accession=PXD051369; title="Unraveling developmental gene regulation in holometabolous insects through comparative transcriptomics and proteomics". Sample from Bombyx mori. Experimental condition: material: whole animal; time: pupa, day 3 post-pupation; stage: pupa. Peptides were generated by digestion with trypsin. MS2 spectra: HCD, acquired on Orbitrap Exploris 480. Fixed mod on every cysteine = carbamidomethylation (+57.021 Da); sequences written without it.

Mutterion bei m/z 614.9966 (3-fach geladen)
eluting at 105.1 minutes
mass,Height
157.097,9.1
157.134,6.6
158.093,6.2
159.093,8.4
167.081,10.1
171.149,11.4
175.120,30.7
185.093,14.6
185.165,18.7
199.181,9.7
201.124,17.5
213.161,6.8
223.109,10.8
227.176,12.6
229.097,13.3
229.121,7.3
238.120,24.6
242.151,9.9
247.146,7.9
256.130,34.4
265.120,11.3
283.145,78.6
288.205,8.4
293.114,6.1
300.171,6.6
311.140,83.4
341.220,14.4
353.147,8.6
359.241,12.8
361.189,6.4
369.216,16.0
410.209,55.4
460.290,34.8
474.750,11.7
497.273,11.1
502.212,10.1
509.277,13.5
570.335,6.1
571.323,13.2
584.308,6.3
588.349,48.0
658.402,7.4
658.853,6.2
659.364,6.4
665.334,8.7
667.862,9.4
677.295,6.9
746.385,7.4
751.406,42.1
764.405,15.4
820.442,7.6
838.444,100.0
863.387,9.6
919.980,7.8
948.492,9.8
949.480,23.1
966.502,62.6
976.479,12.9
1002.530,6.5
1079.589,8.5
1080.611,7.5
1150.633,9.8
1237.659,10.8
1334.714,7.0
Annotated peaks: 838.44 is y7+, 311.14 is b2+, 283.15 is a2+, 966.50 is y8+, 410.21 is b3+, 588.35 is y5+, 751.41 is y6+, 460.29 is y4+, 256.13 is internal PSA, 175.12 is y1+, 238.12 is internal PSA-H2O, 949.48 is y8-NH3+, 369.22 is internal PSAL, 764.41 is b7+, 185.09 is internal PS, 509.28 is b4+, 571.32 is y5-NH3+, 359.24 is y3+, 474.75 is y8-H2O++, 497.27 is internal PSALQ, 1237.66 is y11+, 167.08 is internal PS-H2O, 242.15 is internal LQ, 1150.63 is y10+, 948.49 is y8-H2O+, 667.86 is y12++, 157.10 is internal PS-CO, 1079.59 is y9+, 288.21 is y2+, 247.15 is internal FV, 820.44 is y7-H2O+, 746.39 is b7-H2O+, 1334.71 is y12+, 584.31 is internal PSALQS, 158.09 is y1-NH3+, 658.85 is y12-H2O++, 570.34 is y5-H2O+
Matches:
  YFVVPSALQSYQTALR, probability 99%
Molecular formula: C86H131N21O24
Calculated monoisotopic mass: 1841.9676 Da
Precursor error: +0.2 ppm
Intensity explained: 77%
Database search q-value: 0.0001
Species: Bombyx mori